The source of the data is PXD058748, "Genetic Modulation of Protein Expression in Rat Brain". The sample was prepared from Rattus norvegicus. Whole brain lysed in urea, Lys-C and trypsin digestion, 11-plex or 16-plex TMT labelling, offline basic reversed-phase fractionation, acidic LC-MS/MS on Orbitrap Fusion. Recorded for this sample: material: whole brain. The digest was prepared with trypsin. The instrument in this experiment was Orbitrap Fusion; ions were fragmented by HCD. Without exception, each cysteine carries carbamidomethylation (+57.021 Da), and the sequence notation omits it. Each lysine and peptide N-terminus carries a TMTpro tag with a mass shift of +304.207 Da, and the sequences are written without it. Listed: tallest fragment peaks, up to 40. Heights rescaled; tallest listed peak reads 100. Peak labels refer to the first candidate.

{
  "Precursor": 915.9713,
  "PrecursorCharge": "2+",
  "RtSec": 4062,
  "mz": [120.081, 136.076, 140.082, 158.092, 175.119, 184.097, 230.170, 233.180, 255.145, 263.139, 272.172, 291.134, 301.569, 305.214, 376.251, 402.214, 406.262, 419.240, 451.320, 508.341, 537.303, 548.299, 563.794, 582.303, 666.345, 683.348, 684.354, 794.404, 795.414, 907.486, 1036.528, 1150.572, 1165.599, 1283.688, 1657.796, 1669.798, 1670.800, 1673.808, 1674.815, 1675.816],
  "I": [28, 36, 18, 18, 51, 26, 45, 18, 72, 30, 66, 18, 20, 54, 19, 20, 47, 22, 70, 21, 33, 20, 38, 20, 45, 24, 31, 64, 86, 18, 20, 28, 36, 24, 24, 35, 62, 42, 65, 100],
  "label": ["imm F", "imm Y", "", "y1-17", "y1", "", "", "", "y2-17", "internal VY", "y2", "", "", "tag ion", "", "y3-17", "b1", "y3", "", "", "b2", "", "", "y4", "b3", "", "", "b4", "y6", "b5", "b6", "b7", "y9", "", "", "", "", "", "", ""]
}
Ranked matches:
  TMEQLENVYFPR (confident)
Mods: only the fixed ones; Chemical formula: C76[13C]7H128N18[15N]2O24S; Calculated mass: 1829.9307 Da; Explained intensity: 53%; Backbone bonds with an ion: 11 of 11; Organism: Rattus norvegicus; Neutral mass: 1829.928 Da